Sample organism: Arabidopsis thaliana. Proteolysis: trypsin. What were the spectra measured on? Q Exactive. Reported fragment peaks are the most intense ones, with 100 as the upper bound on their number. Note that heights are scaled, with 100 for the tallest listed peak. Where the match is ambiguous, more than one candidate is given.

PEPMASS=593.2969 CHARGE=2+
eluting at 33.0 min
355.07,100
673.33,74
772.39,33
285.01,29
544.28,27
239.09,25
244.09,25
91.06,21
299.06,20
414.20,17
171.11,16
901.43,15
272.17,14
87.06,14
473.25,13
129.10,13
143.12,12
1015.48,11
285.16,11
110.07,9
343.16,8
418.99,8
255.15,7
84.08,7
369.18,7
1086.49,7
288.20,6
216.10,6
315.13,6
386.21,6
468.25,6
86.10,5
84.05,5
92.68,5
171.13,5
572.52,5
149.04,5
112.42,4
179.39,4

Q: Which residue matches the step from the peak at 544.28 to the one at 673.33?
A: Delta = 129.05; match: glutamate (E) (residue mass 129.04).

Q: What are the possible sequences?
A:
- VANEVEASNPR: confident, 99%

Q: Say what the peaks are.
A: 84.05 = E-H2O immonium | 87.06 = N immonium | 143.12 = a2 | 171.11 = b2 | 216.10 = internal NE-CO | 244.09 = internal NE | 255.15 = y2-NH3 | 272.17 = y2 | 285.16 = b3 | 315.13 = internal ANE | 343.16 = internal NEV | 369.18 = y3-NH3 | 414.20 = b4 | 473.25 = y4 | 544.28 = y5 | 673.33 = y6 | 772.39 = y7 | 901.43 = y8 | 1015.48 = y9